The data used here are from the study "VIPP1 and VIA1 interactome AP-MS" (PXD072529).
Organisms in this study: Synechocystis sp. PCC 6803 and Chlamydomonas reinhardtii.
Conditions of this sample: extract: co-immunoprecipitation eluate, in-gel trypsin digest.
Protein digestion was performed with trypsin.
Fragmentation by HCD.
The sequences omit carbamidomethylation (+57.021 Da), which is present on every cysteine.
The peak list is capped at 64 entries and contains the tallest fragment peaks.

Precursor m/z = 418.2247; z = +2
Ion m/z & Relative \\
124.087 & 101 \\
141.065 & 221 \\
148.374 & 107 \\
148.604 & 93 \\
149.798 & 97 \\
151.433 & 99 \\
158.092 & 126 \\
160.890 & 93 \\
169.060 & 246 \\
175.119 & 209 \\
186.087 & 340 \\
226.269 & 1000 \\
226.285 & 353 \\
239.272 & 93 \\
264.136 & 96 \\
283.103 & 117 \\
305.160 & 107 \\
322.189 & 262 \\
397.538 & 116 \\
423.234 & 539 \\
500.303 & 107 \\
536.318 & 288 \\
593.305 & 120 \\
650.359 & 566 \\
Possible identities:
1) ANNLTFR (99%)
PTMs: none; Error: +0.1 ppm; Matched intensity: 51%; Backbone bonds with an ion: 5 of 6; Protein: 1-deoxy-D-xylulose-5-phosphate reductoisomerase (CHLRE_12g546050v5, A0A2K3D6J2); Residues: 349-355; Neutral mass: 834.435 Da; Residues the ladder does not order: A1-N2
Assignments: 175.12 is y1, 322.19 is y2, 423.23 is y3, 536.32 is y4, 650.36 is y5, 186.09 is b2, 305.16 is y2-NH3, 169.06 is b2-NH3, 283.10 is b3-NH3, 158.09 is a2